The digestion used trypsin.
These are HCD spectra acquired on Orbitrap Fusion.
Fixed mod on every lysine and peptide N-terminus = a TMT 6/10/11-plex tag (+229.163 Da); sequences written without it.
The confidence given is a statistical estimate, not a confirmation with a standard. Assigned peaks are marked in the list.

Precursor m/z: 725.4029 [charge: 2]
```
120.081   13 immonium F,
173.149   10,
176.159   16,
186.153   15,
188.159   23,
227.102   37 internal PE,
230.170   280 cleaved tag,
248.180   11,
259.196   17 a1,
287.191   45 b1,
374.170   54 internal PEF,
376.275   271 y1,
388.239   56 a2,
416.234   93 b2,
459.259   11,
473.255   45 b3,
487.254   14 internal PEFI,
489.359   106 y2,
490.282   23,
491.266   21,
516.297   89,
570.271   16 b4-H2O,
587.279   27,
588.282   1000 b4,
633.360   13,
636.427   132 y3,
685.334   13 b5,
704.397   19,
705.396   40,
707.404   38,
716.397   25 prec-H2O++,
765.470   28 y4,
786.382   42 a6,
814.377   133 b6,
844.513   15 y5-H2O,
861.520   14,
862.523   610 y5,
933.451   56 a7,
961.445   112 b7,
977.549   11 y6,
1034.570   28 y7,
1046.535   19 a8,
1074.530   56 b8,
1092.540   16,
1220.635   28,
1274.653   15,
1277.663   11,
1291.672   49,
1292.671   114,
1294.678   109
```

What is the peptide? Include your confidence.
{"GEGDPEFIK": 0.99}